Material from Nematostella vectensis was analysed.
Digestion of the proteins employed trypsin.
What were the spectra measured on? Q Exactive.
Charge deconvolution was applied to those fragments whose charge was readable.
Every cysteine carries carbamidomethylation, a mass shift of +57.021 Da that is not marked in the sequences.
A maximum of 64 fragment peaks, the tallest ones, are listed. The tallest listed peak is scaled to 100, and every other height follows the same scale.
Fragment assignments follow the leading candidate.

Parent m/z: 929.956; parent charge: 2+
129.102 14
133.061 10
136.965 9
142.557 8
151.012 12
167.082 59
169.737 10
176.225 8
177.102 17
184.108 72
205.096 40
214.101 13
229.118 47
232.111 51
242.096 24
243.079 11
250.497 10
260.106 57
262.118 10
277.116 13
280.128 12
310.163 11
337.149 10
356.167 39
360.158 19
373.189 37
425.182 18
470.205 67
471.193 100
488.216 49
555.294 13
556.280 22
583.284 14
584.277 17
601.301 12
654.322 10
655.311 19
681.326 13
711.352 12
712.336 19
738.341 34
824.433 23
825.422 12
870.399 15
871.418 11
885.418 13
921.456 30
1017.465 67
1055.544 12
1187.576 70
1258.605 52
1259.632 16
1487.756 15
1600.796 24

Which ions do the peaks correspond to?
y2: 133.06
internal GF-28: 177.10
internal GF: 205.10
internal LD: 229.12
a2: 232.11
b2-18: 242.10
b2-17: 243.08
b2: 260.11
y3-18: 262.12
internal EF: 277.12
y3: 280.13
y4: 337.15
b3-17: 356.17
internal MLD: 360.16
b3: 373.19
b4-18: 470.21
b4-17: 471.19
b4: 488.22
b5-18: 583.28
b5-17: 584.28
b5: 601.30
b6-18: 654.32
b6-17: 655.31
b7-18: 711.35
b7-17: 712.34
b8-18: 824.43
b8-17: 825.42
y8: 870.40
y9: 1017.47
y11: 1187.58
y12: 1258.61

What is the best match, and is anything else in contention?
QMLDIAGIFKEFEGFGG
Confidence in the match: 0.99